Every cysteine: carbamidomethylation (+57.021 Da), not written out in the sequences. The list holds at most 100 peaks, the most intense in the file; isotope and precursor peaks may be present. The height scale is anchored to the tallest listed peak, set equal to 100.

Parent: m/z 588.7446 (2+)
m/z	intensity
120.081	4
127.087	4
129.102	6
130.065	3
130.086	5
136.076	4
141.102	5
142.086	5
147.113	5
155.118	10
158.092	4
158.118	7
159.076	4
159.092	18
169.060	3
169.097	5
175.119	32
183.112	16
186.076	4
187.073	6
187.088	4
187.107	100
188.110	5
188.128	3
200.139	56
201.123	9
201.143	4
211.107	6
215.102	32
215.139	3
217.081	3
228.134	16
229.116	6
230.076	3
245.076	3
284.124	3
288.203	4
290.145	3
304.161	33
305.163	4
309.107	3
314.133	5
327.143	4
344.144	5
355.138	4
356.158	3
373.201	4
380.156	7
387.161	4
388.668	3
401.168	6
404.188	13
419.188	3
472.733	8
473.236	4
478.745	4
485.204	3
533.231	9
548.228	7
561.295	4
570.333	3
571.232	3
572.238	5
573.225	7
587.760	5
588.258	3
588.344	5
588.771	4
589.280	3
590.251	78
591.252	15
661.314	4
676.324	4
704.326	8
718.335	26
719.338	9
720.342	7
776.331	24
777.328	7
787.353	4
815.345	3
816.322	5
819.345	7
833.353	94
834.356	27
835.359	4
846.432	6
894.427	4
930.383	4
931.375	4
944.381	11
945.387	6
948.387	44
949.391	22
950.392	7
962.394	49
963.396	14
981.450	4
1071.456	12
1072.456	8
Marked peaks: y1 175.119, y2 290.145, y3 404.188, y4 533.231, y6 776.331, y6++ 388.668, y7 833.353, y8 962.394, b2 215.102, b3 344.144, b4 401.168, y1-NH3 158.092, y3-NH3 387.161, y5-H2O 572.238, y5-NH3 573.225, y6-NH3++ 380.156, y7-H2O 815.345, y7-NH3 816.322, y8-H2O 944.381, a2 187.107, internal VQ[+0.9840]-CO 201.123, internal VQ[+0.9840] 229.116, internal ND 230.076, immonium W 159.092, a2 isotope 188.110, y6 isotope 777.328, y7 isotope 834.356, y7 2nd isotope 835.359, y8-H2O isotope 945.387, y8 isotope 963.396
Assignment: DVQ[+0.9840]GWGENDR
Match probability: 0.99
Mods: deamidation on Q3
Theoretical neutral mass: 1175.4843 Da
Share of listed intensity explained: 46%
Bonds covered: 7 of 9
Observed mass: 1175.475 Da

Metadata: Sampled organism(s): Homo sapiens. Sample conditions: run type: fraction series; strain: HEK293; material: cells; dose: 250 µg peptide; fraction: 01. Enzyme: trypsin. Precursor fragmentation: HCD.